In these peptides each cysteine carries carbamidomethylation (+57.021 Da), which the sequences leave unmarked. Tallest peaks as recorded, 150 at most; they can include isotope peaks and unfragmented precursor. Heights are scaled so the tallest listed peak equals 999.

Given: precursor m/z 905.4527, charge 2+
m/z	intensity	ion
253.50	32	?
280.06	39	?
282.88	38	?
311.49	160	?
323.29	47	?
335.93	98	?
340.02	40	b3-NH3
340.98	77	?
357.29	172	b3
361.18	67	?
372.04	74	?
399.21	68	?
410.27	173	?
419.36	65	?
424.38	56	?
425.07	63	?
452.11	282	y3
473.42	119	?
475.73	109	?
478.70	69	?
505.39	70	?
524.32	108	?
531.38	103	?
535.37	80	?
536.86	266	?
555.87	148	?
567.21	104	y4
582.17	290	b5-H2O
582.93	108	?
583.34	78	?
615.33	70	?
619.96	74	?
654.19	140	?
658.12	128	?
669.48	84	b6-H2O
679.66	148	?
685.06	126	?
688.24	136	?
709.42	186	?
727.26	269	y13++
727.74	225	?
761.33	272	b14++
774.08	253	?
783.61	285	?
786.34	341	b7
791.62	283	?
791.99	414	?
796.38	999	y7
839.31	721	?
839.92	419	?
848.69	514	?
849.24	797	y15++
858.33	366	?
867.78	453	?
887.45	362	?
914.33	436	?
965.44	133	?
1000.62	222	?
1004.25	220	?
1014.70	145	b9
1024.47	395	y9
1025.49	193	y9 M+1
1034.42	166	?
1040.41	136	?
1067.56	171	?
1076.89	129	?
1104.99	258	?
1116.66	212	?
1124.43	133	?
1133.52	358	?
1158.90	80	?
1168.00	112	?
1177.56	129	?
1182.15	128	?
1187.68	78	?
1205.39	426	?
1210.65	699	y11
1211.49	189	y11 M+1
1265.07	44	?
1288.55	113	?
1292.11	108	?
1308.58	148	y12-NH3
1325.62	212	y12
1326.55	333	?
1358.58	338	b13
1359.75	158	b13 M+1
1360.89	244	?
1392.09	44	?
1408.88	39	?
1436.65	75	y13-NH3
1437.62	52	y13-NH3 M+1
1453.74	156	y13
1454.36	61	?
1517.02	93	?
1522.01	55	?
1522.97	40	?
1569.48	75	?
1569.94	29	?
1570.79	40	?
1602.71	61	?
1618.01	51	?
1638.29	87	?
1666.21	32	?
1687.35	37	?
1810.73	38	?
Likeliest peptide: LKDKDSVEVGTADYNR (0.99)
Share of listed intensity explained: 33%; Bonds covered: 9 of 15; Observed mass: 1808.891 Da; Order not fixed by the main ion series: K2-D3, S6-V7, E8-V9, G10-A12, N15-R16

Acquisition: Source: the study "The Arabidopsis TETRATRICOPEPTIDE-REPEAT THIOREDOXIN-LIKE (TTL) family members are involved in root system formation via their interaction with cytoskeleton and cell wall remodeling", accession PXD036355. Species sampled: Arabidopsis thaliana. Peptides were produced with trypsin as the protease. Spectra from Orbitrap Fusion. Low-resolution MS/MS; allow 0.5 m/z on fragment masses.